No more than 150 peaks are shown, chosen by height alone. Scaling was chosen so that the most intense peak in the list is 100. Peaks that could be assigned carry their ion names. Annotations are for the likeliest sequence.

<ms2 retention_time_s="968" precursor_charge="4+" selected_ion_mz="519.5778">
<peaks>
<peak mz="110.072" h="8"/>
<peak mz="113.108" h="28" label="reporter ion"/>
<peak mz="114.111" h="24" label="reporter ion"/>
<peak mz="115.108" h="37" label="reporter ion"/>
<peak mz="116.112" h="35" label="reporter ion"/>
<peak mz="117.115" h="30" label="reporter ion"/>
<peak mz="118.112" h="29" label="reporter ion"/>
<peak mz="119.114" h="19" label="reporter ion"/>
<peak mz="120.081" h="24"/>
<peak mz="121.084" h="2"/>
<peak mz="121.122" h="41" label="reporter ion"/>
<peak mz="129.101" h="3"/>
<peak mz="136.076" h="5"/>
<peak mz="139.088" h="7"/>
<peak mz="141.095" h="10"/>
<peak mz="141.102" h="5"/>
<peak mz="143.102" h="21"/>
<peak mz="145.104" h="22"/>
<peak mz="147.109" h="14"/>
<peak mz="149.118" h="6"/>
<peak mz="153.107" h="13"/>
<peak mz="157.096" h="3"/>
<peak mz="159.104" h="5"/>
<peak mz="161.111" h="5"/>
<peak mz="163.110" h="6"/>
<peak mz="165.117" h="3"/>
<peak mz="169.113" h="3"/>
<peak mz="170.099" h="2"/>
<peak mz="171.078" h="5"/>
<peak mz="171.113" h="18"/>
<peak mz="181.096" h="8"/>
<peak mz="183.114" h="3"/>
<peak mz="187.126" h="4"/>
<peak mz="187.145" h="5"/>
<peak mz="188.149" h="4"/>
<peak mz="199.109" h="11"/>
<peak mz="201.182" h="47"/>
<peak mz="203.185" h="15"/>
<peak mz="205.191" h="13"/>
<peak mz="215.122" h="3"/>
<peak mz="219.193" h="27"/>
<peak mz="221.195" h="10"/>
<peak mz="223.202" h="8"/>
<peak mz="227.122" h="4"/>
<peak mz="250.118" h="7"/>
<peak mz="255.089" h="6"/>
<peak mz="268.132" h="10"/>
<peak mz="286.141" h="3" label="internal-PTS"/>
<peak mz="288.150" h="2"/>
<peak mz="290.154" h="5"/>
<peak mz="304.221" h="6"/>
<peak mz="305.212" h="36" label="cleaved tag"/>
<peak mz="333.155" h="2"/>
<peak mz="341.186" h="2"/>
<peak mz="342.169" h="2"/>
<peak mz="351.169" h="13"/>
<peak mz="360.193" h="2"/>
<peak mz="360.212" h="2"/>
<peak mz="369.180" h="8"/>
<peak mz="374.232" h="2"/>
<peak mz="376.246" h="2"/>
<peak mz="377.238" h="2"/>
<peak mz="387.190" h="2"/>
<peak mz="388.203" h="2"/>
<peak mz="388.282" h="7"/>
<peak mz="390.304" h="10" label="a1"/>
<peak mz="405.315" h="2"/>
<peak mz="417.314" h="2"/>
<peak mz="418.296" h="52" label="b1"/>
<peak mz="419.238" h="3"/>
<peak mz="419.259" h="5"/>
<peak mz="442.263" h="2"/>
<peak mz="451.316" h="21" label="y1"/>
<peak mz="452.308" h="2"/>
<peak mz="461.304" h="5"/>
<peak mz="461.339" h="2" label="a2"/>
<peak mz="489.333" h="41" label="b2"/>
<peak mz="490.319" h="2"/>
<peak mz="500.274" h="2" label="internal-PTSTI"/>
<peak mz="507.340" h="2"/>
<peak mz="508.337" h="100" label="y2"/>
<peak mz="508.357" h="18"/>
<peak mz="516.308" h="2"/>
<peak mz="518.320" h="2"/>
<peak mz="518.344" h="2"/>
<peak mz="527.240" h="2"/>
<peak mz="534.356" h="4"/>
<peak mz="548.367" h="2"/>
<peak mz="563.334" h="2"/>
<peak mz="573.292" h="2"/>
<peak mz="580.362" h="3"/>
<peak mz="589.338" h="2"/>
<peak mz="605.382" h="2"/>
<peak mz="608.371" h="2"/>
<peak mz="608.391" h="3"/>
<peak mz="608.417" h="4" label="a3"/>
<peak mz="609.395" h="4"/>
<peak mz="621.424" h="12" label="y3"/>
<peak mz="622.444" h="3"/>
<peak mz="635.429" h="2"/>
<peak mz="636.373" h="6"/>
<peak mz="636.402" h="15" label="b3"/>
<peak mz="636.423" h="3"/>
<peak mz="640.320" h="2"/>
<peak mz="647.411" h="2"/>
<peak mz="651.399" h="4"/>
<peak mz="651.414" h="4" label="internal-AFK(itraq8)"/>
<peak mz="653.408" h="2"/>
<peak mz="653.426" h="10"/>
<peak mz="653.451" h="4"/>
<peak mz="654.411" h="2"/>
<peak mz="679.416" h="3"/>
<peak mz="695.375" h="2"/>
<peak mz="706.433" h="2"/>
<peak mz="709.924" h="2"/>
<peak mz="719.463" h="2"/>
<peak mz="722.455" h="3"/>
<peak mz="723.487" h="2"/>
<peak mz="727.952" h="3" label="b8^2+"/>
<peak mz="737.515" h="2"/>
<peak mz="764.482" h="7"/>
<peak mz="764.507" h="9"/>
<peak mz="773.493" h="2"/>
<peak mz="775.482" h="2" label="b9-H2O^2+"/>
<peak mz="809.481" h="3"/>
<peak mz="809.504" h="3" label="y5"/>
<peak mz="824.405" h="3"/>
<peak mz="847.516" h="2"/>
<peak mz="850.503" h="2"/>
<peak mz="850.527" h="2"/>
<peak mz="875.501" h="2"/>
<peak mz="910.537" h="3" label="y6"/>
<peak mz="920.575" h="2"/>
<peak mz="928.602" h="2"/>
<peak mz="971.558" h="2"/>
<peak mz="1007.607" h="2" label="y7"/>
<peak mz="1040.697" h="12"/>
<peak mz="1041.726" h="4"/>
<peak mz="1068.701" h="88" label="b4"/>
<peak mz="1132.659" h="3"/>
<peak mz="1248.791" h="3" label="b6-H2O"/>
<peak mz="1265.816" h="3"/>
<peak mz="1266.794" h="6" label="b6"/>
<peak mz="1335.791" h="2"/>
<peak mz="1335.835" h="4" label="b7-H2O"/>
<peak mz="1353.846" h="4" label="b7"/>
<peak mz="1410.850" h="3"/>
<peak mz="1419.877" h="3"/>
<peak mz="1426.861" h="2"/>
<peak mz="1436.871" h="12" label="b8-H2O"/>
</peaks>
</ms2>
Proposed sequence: (itraq8)-IAFK(itraq8)PTSTIGK(itraq8), 0.99
Molecular formula: C75[13C]21H163N22[15N]3O24
Backbone bonds with an ion: 10 of 10
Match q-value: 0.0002
Observed mass: 2074.282 Da
Residues the ladder does not order: none

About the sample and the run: The sample analysed here came from Arachis hypogaea. Proteomic identification and quantitation of peanut shells under different treatment conditions. Samples were iTRAQ-labelled, pooled into two multiplexed sets, and each set was separated into high-pH reversed-phase fractions analysed by LC-MS/MS. Experimental condition: run type: fraction series; material: shell; extract: high-pH reversed-phase peptide fraction; itraq channels: mixed treatment conditions. For digestion, trypsin was used. Mass spectrometer: TripleTOF 5600.